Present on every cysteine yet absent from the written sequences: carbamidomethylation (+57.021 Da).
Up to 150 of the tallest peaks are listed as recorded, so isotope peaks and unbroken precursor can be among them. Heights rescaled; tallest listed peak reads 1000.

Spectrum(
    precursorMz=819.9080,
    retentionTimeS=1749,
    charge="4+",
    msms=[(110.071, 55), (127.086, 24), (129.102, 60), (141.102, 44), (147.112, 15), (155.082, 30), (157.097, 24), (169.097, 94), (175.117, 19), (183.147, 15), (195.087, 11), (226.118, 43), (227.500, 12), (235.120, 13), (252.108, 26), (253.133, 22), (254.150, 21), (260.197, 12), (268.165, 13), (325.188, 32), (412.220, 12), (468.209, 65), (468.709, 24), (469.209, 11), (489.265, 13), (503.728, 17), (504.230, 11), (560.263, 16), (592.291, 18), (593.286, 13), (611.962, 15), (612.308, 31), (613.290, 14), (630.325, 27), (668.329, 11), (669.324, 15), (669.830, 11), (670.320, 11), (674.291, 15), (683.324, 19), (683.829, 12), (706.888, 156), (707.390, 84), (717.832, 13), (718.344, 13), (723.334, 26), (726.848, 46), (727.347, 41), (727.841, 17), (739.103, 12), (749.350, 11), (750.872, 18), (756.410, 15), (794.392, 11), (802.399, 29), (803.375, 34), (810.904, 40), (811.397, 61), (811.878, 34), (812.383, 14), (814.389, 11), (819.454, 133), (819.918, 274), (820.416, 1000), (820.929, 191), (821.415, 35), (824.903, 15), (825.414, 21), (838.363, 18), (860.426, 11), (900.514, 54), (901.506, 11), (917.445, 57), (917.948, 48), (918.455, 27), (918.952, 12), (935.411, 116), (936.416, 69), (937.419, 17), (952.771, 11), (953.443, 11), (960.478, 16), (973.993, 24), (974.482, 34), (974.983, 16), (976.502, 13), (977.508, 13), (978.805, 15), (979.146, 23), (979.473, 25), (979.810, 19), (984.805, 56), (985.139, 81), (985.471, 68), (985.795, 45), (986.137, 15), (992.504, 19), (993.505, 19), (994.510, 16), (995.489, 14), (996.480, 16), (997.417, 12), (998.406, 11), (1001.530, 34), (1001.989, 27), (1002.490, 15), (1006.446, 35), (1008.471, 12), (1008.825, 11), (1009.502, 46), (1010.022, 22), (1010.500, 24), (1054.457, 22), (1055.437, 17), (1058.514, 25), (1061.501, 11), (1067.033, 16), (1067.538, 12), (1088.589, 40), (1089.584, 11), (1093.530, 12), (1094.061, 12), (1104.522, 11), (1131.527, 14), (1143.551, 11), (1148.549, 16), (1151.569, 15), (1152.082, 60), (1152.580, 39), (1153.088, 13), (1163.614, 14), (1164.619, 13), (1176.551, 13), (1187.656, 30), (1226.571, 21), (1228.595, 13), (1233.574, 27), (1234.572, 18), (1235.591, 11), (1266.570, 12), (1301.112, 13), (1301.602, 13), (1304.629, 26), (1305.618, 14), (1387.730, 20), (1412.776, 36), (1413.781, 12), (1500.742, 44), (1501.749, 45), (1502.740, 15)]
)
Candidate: GVPAPGPTPAHSSPELGHSPVAGGLAPDMSDKDK
Match probability: 90%
Mods: none
Elemental formula: C141H222N40O48S
Theoretical neutral mass: 3275.5881 Da
Precursor error: +4.5 ppm
Intensity explained: 23%
Backbone bonds with an ion: 18 of 33
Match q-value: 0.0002
Protein's organism: Bos taurus
Fragment assignments:
935.411 → y8
985.139 → y30+++ iso1
936.416 → y8 iso1
985.471 → y30+++ iso2
468.209 → y8++
811.397 → y24+++
129.102 → a2
984.805 → y30+++
110.071 → H immonium
1501.749 → y15 iso1
1500.742 → y15
226.118 → int(APG)
1006.446 → y9
325.188 → b4
1233.574 → y12
1304.629 → y13
723.334 → y6
157.097 → b2
468.709 → y8++ iso1
253.133 → y4++
254.150 → b3
838.363 → y7
750.872 → y15++
1234.572 → y12 iso1
592.291 → y5
503.728 → y9++
937.419 → y8 iso2
560.263 → y10++
147.112 → y1
1502.740 → y15 iso2
756.410 → b9-H2O
268.165 → int(VPA)
1176.551 → y11
1008.471 → y31+++
504.230 → y9++ iso1
794.392 → y16++
1104.522 → y22++
469.209 → y8++ iso2
Probably co-isolated: KVPQVSTPTLVEVSR (2+), giving y1 175.117, y8 900.514, y10 1088.589, y11 1187.656, y13 1412.776

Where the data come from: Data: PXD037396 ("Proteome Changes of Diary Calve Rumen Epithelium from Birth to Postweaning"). The origin of the sample is Bos taurus. Sample details: strain: Holstein; material: rumen epithelium. The proteins were cleaved with trypsin. Precursors were fragmented using HCD; instrument: Q Exactive HF.